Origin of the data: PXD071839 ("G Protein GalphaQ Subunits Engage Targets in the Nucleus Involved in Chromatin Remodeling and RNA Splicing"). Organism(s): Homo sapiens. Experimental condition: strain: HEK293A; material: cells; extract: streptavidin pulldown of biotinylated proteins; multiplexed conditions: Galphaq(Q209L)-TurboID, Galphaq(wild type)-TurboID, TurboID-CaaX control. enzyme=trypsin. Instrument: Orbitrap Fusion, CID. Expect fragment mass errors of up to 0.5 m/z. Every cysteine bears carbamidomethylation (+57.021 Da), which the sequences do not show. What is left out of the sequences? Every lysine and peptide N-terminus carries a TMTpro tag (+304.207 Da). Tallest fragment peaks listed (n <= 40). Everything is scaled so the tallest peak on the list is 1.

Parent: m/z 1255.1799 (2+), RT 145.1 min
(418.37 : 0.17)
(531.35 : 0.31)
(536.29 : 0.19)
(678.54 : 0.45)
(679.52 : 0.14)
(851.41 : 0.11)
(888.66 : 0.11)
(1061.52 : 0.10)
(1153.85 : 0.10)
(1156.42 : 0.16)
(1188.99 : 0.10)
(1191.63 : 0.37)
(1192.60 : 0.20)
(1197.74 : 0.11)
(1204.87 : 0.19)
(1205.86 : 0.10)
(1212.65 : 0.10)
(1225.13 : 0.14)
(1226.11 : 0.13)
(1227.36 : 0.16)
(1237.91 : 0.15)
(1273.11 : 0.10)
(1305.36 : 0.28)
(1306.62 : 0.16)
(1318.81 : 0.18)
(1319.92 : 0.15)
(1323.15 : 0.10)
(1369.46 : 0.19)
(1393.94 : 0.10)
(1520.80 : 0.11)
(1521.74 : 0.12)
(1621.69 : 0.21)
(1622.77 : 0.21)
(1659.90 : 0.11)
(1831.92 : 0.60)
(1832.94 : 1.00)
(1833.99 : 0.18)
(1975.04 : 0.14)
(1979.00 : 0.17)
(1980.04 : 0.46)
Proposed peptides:
1. LIFPITSQNPNELSDFTLR, firm
PTMs: only the fixed ones; Chemical formula: C108[13C]7H182N26[15N]2O34; Monoisotopic mass: 2508.3549 Da; Precursor mass error: -3.8 ppm; Species: Homo sapiens; Neutral mass: 2508.345 Da; Order not fixed by the main ion series: P4-I5, S7-Q8, P10-E12, L13-D15, F16-R19
Annotation:
1831.92: y16
678.54: b3
1191.63: y10
531.35: b2
1621.69: y14
1622.77: y14 13C
1192.60: y10 13C
1204.87: b8
536.29: y4
1318.81: b9
1979.00: y17
418.37: b1
1319.92: b9 13C
679.52: b3 13C
1521.74: y13 13C
851.41: y7
888.66: b5
1520.80: y13
1205.86: b8 13C